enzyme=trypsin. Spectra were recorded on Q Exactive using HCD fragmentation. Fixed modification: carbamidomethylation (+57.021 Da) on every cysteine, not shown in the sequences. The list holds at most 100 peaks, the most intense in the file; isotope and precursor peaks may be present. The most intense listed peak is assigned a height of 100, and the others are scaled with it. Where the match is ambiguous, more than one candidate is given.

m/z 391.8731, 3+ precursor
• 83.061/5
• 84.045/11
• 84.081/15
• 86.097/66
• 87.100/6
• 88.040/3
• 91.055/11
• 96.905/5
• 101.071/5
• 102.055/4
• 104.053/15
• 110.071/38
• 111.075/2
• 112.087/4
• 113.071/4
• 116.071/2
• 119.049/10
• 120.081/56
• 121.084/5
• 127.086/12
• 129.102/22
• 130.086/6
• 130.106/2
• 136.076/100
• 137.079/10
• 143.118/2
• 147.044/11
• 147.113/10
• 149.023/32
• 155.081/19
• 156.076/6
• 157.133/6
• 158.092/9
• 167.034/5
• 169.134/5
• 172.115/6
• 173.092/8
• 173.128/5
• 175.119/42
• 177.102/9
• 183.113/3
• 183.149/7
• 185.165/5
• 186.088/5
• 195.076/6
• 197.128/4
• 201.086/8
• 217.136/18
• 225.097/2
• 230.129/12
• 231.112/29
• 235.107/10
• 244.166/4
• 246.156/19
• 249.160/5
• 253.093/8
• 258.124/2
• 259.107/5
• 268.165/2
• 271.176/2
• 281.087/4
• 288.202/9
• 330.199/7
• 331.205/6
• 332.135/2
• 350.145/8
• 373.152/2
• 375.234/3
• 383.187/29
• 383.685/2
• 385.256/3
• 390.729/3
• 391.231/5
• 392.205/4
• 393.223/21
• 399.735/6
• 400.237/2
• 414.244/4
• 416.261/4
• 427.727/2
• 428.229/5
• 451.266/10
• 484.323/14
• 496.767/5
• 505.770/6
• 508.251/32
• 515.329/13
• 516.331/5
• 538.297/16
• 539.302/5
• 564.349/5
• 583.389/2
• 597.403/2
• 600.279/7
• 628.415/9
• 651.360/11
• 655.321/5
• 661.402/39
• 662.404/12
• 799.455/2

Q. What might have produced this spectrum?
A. YPDHPLYLR (confidence 99%)

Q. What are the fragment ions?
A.
86.097 imm. L/I
87.100 imm. L/I M+1
88.040 imm. D
110.071 imm. H
111.075 imm. H M+1
112.087 imm. R-NH3
136.076 imm. Y
137.079 imm. Y M+1
158.092 y1-NH3
175.119 y1
271.176 y2-NH3
288.202 y2
350.145 internal PDH
399.735 y6 2+
400.237 y6 2+ M+1
451.266 y3
496.767 y8-H2O 2+
505.770 y8 2+
564.349 y4
661.402 y5
662.404 y5 M+1

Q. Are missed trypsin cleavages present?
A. There are none.

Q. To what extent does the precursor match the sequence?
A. The theoretical m/z is 391.8732, which gives an error of -0.3 ppm.

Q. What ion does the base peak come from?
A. Ion: imm. Y. m/z: 136.076. Corresponds to the immonium ion of tyrosine.

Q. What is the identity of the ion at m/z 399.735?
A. mz=399.735; ion=y6 2+; description=the last 6 residues (HPLYLR), charge 2+